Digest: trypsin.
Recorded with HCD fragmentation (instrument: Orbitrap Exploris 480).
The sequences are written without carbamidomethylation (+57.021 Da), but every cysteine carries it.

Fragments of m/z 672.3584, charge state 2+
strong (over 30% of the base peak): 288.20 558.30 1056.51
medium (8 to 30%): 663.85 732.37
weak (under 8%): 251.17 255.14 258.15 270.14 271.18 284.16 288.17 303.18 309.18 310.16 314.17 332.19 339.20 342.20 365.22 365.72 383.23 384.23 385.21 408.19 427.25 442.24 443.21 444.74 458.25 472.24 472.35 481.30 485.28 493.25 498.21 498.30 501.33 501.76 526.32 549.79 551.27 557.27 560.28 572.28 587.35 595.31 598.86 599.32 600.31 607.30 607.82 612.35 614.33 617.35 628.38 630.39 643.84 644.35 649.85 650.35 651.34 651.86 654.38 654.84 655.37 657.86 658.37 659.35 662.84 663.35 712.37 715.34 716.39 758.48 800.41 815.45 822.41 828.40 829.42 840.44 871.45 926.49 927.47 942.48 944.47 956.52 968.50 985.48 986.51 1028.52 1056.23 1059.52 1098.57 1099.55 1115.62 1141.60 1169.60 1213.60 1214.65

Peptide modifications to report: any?
No, none to report.

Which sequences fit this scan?
IDLNRPMSEIR
Probability correct: 0.99

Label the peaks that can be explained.
- 271.18: y(2)-NH3
- 288.20: y(2)
- 342.20: b(3)
- 384.23: internal-LNR
- 444.74: y(7)^2
- 493.25: y(8)-NH3^2
- 501.76: y(8)^2
- 549.79: y(9)-NH3^2
- 558.30: y(9)^2
- 595.31: b(5)-NH3
- 607.30: y(10)-NH3^2
- 612.35: b(5)
- 663.35: parent-H2O^2
- 663.85: parent-NH3^2
- 715.34: y(6)-NH3
- 732.37: y(6)
- 840.44: b(7)
- 871.45: y(7)-NH3
- 927.47: b(8)
- 985.48: y(8)-NH3
- 1028.52: a(9)
- 1056.51: b(9)
- 1098.57: y(9)-NH3
- 1141.60: a(10)
- 1169.60: b(10)
- 1213.60: y(10)-NH3